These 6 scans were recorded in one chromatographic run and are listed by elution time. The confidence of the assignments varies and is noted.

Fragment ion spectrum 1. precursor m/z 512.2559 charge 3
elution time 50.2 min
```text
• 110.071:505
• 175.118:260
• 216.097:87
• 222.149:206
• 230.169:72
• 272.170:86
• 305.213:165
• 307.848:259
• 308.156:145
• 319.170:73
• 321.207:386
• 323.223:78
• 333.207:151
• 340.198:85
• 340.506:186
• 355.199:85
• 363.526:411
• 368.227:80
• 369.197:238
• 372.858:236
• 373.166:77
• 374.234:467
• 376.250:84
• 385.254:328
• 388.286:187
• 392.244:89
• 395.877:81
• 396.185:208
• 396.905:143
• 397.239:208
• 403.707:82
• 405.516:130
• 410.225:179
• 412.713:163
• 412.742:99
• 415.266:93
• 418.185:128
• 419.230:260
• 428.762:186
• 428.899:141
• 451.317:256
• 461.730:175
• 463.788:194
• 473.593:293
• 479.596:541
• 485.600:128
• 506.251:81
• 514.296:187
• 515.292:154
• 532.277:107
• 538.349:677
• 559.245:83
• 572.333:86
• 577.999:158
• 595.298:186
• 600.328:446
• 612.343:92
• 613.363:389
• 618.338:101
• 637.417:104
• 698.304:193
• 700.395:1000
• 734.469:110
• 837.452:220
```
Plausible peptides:
#1 [TMTpro]-S[Phospho]PEHSVEPIR (confident, 98%)
Molecular formula: C57[13C]7H105N16[15N]2O23P
Assignments: 110.071 imm(H), 175.118 y1+, 305.213 intact tag, 368.227 y3-NH3+, 369.197 b4-H3PO4++, 385.254 y3+, 410.225 y7-H2O++, 412.713 b5-H3PO4++, 418.185 b4++, 419.230 y7++, 479.596 parent-H3PO4+++, 506.251 parent-H2O+++, 514.296 y4+, 532.277 y9++, 600.328 b3-H3PO4+, 613.363 y5+, 698.304 b3+, 700.395 y6+, 837.452 y7+

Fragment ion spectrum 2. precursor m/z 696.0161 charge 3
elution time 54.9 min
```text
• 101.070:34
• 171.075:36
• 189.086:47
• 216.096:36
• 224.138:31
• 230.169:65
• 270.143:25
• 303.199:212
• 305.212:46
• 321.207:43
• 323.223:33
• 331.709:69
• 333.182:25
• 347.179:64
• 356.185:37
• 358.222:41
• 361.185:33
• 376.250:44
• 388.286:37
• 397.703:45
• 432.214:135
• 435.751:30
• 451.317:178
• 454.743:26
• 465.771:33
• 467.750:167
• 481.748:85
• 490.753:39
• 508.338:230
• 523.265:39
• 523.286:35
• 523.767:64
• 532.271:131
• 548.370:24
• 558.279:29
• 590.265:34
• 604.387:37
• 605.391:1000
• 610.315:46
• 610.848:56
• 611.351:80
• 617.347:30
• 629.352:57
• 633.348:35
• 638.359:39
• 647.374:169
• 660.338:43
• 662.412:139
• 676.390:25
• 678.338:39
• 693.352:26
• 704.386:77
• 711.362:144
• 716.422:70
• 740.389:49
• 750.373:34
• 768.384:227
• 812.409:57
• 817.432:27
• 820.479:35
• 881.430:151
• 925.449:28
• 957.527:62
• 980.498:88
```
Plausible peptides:
#1 [TMTpro]-AM[Oxidation]STTS[Phospho]VTSSQPGK[TMTpro] (fairly confident, 90%)
#2 [TMTpro]-AM[Oxidation]STT[Phospho]SVTSSQPGK[TMTpro] (doubtful, 5%)
The site of the modification is ambiguous.
Molecular formula: C71[13C]14H147N18[15N]4O33PS
Assignments (first sequence): 101.070 imm(Q), 171.075 int ST-H2O, 189.086 int ST, 216.096 int SQ, 303.199 y3++, 305.212 intact tag, 376.250 b1+, 451.317 y1+, 508.338 y2+, 523.286 b2+, 605.391 y3+, 610.315 b3+, 693.352 b4-H2O+, 711.362 b4+, 716.422 y4-NH3+, 812.409 b5+, 820.479 y5+, 881.430 b6-H3PO4+, 980.498 b7-H3PO4+

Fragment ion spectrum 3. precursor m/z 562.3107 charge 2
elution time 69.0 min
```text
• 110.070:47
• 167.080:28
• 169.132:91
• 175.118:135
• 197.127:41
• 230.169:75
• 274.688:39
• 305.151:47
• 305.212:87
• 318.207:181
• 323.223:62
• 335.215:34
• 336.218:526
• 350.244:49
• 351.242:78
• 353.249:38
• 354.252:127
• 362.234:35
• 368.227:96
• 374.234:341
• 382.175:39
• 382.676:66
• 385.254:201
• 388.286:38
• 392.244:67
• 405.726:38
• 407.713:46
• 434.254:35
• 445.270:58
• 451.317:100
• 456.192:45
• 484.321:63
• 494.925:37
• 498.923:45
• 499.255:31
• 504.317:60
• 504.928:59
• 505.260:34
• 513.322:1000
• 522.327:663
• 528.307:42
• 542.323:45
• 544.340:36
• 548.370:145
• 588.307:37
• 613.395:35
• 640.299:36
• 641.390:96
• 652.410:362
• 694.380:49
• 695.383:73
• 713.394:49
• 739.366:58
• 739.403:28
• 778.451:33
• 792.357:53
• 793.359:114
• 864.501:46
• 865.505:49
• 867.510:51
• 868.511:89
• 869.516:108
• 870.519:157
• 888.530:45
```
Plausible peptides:
#1 [TMTpro]-S[Phospho]PAVPLR (tentative, 55%)
Assignments: 175.118 y1+, 305.212 intact tag, 368.227 y3-NH3+, 385.254 y3+, 484.321 y4+, 513.322 parent-H3PO4++, 542.323 b3-H3PO4+, 640.299 b3+, 641.390 b4-H3PO4+, 652.410 y6+, 739.366 b4+

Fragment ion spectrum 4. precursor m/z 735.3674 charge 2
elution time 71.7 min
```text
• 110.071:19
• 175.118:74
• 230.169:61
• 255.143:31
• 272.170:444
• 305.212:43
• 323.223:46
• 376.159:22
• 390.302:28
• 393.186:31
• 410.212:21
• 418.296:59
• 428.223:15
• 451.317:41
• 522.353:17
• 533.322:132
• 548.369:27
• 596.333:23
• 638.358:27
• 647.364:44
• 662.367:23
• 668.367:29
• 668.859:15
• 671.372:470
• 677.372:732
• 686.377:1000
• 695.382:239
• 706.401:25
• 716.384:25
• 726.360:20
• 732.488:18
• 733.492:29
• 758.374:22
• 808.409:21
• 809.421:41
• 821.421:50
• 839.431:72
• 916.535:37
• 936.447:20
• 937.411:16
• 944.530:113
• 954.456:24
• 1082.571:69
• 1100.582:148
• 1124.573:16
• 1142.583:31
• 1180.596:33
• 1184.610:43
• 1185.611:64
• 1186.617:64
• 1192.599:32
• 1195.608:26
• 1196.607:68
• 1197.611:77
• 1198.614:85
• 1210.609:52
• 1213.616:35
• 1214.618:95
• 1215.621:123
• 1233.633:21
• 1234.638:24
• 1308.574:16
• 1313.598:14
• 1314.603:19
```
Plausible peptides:
#1 [TMTpro]-LDNSPISS[Phospho]PR (fairly confident, 95%)
Molecular formula: C53[13C]7H102N15[15N]2O23P
Assignments: 175.118 y1+, 255.143 y2-NH3+, 272.170 y2+, 305.212 intact tag, 390.302 a1+, 418.296 b1+, 428.223 y4-H3PO4+, 533.322 b2+, 638.358 y6-H3PO4+, 647.364 b3+, 686.377 parent-H3PO4++, 716.384 b4-H2O+, 726.360 parent-H2O++, 839.431 y8-H3PO4+, 916.535 a6+, 937.411 y8+, 944.530 b6+, 954.456 y9-H3PO4+, 1100.582 b8-H3PO4+

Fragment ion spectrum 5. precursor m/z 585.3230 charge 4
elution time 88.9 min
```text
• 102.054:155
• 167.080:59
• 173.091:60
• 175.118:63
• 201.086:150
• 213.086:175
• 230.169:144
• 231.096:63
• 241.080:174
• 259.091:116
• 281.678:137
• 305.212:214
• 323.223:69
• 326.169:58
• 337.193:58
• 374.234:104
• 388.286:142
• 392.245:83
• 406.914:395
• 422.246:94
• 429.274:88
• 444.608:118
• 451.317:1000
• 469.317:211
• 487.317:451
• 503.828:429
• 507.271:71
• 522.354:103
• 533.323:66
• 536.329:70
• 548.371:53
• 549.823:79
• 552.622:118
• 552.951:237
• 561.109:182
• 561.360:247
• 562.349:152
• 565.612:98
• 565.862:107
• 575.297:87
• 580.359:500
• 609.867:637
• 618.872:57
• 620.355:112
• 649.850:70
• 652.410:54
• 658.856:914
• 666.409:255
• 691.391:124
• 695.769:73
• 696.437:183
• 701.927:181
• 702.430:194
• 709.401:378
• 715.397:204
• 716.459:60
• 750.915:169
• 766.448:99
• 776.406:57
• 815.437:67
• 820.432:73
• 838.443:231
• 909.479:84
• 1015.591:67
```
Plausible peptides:
#1 [TMTpro]-SLK[TMTpro]S[Phospho]PDLAEEEK[TMTpro] (fairly confident, 95%)
Molecular formula: C81[13C]21H172N17[15N]6O35P
Assignments: 102.054 imm(E), 173.091 int AE-CO, 201.086 int AE, 213.086 int PD, 231.096 int EE-CO, 241.080 int EE-H2O, 259.091 int EE, 281.678 y2-H2O++, 305.212 intact tag, 326.169 int PDL, 392.245 b1+, 451.317 y1+, 469.317 b3++, 487.317 b2-H2O+, 503.828 b4-H3PO4++, 562.349 y2-H2O+, 580.359 y2+, 609.867 b6-H3PO4++, 649.850 b6-H2O++, 658.856 b6++, 666.409 b7-H3PO4++, 691.391 y3-H2O+, 701.927 b8-H3PO4++, 702.430 b8-H3PO4++ isotope, 709.401 y3+, 715.397 b7++, 750.915 b8++, 766.448 b9-H3PO4++, 815.437 b9++, 820.432 y4-H2O+, 838.443 y4+, 909.479 y5+

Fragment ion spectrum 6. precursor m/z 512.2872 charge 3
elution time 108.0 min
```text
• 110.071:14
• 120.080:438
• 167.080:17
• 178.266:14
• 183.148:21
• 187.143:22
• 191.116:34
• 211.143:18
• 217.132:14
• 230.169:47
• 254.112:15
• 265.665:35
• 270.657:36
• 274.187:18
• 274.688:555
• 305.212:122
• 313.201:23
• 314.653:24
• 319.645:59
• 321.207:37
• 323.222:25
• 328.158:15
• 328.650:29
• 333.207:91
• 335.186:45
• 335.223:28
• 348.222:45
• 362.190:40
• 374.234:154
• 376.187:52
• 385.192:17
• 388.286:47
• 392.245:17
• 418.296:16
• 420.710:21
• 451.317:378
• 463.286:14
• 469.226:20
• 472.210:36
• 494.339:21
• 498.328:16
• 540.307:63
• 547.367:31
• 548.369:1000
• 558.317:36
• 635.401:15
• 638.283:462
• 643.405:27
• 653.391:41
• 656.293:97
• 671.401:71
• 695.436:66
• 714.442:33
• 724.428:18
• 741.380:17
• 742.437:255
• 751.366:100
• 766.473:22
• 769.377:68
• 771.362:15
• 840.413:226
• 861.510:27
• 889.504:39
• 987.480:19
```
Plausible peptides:
#1 [TMTpro]-S[Phospho]PSLAFPK[TMTpro] (confident, 99%)
Molecular formula: C56[13C]14H114N11[15N]4O20P
Assignments: 120.080 imm(F), 274.688 y2++, 305.212 intact tag, 348.222 y3++, 451.317 y1+, 472.210 b1+, 548.369 y2+, 558.317 b3-H3PO4+, 638.283 b3-H2O+, 656.293 b3+, 671.401 b4-H3PO4+, 695.436 y3+, 741.380 a4+, 742.437 b5-H3PO4+, 751.366 b4-H2O+, 766.473 y4+, 769.377 b4+, 840.413 b5+, 889.504 b6-H3PO4+, 987.480 b6+

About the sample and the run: Experimental condition: fraction: 5. The enzyme used for digestion was trypsin. Precursor fragmentation: HCD.